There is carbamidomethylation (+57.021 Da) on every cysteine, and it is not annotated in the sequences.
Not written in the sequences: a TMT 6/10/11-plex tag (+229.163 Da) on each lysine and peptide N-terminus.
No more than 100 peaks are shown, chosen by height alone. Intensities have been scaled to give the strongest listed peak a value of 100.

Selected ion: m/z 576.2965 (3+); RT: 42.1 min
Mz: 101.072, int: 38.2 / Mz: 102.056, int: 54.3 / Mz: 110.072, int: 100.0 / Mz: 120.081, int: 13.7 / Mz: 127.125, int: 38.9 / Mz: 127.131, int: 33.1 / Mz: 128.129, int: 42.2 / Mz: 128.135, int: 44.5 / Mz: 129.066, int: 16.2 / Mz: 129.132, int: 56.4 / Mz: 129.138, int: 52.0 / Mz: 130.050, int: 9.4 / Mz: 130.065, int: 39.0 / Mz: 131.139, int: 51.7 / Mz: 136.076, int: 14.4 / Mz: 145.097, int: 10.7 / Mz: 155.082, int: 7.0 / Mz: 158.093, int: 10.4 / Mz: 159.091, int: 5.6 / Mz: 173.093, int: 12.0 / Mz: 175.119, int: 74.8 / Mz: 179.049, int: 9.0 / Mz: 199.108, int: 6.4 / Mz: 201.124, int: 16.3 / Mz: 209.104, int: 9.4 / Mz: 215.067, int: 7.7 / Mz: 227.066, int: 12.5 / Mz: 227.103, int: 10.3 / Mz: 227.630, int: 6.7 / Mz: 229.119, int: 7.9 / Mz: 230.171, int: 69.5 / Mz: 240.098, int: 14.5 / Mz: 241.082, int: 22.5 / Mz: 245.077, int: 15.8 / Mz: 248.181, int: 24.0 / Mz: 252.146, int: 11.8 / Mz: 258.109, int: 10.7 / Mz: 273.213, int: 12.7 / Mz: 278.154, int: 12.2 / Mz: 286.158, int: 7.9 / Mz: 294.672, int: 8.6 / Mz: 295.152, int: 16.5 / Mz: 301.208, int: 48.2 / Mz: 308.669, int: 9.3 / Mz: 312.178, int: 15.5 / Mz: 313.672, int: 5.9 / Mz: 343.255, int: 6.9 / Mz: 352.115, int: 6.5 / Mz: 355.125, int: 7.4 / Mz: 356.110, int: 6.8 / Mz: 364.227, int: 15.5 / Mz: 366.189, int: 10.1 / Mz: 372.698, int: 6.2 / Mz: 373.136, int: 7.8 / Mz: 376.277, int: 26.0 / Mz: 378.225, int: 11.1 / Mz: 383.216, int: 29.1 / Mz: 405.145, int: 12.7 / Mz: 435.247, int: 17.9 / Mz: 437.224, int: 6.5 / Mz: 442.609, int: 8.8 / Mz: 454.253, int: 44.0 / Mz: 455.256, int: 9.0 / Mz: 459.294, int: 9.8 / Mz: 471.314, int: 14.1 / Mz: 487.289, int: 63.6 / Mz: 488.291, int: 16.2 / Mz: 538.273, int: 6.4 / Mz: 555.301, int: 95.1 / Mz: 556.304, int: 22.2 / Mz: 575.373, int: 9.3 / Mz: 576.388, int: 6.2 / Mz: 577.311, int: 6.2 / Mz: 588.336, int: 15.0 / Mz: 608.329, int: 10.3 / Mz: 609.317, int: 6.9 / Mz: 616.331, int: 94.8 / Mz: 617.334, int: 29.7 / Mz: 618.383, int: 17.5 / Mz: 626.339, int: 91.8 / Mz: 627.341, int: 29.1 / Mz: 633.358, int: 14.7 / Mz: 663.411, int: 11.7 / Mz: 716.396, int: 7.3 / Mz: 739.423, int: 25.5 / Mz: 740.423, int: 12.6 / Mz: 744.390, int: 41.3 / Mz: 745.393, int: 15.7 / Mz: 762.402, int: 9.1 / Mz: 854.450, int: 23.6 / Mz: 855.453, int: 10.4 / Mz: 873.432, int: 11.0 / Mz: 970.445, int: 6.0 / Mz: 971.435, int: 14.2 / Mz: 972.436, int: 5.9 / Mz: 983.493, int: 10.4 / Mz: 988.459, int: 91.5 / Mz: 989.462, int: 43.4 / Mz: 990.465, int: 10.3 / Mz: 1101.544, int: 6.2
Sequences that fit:
1) AWEQEDLATAAHR (confidence 99%)
Mods: only the fixed ones
Chemical formula: C72[13C]4H116N21[15N]O24
Calculated mass: 1725.8637 Da
Mass error: +2.3 ppm
Share of listed intensity explained: 82%
Bonds covered: 12 of 12
From protein: GCN1 activator of EIF2AK4 (GCN1, I3KG97)
Position in protein: 936-948
Protein's organism: Oreochromis niloticus
Peak labels: {"101.072": "imm. Q", "102.056": "imm. E", "110.072": "imm. H", "127.125": "reporter ion", "127.131": "reporter ion", "128.129": "reporter ion", "128.135": "reporter ion", "129.132": "reporter ion", "129.138": "reporter ion", "131.139": "reporter ion", "145.097": "AT-CO internal", "155.082": "AT-H2O internal", "158.093": "y1-NH3+", "159.091": "imm. W", "173.093": "AT internal", "175.119": "y1+", "201.124": "DL-CO internal", "209.104": "AH internal", "227.066": "ED-H2O internal", "227.630": "y4++", "229.119": "DL internal", "230.171": "whole tag", "240.098": "EQ-H2O internal", "245.077": "ED internal", "258.109": "EQ internal", "273.213": "a1+", "278.154": "y5++", "295.152": "y2-NH3+", "301.208": "b1+", "312.178": "y2+", "313.672": "y6++", "355.125": "QED-H2O internal", "366.189": "y3-NH3+", "373.136": "QED internal", "383.216": "y3+", "437.224": "y4-NH3+", "454.253": "y4+", "455.256": "y4+ iso1", "459.294": "a2+", "487.289": "b2+", "488.291": "b2+ iso1", "538.273": "y5-NH3+", "555.301": "y5+", "556.304": "y5+ iso1", "588.336": "a3+", "608.329": "y6-H2O+", "609.317": "y6-NH3+", "616.331": "b3+", "617.334": "b3+ iso1", "626.339": "y6+", "627.341": "y6+ iso1", "716.396": "a4+", "739.423": "y7+", "740.423": "y7+ iso1", "744.390": "b4+", "745.393": "b4+ iso1", "854.450": "y8+", "855.453": "y8+ iso1", "873.432": "b5+", "970.445": "b6-H2O+", "971.435": "b6-NH3+", "972.436": "b6-NH3+ iso1", "983.493": "y9+", "988.459": "b6+", "989.462": "b6+ iso1", "990.465": "b6+ iso2", "1101.544": "b7+"}

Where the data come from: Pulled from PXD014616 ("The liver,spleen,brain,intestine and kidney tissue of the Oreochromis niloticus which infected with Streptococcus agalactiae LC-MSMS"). The sample originates from Oreochromis niloticus niloticus. Experimental condition: fraction: 5. enzyme=trypsin. Instrument = Q Exactive; fragmentation = HCD.